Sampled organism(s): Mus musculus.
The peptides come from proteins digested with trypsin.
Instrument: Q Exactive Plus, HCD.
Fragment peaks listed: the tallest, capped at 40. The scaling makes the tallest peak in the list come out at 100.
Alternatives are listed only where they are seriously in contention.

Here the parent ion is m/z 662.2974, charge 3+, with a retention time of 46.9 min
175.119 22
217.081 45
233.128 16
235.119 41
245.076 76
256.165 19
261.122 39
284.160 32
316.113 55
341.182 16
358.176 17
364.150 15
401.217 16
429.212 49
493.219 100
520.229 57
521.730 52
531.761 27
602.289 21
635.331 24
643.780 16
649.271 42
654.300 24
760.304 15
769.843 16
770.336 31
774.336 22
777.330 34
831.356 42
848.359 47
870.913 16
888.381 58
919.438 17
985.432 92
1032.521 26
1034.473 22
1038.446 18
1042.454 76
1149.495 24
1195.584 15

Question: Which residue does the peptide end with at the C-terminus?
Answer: Arginine (R).

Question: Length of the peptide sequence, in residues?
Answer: Number of residues: 18.

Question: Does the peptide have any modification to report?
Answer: Yes. Modification entry: deamidation on N1 and carbamidomethylation on C17.

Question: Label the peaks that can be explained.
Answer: y1 +R at 175.119; y4 +GQC(+57.02) at 520.229; y5 +E at 649.271; y6 +Q at 777.330; y7 +A at 848.359; y9 +SV at 1034.473; y10 +D at 1149.495; y11++ +H at 643.780; y16++ at 870.913; b2 +N(+0.98)E at 245.076; b3 +A at 316.113; b10 at 1038.446; y6-NH3 at 760.304; y14-H2O++ at 769.843; y14-NH3++ at 770.336; a2 at 217.081

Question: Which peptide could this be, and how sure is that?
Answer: N(+0.98)EAIQAAHDSVAQEGQC(+57.02)R (prob. 98%)

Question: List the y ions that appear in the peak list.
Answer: y1, y4, y5, y6, y7, y9, y10, y11 and y16.

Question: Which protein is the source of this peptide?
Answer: Ubiquitin carboxyl-terminal hydrolase isozyme L1 (Uchl1, Q9R0P9), residues 136 to 153.

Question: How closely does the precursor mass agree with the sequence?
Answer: The mass error is 0.0 ppm, as the calculated m/z is 662.2974.

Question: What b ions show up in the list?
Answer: b2, b3 and b10.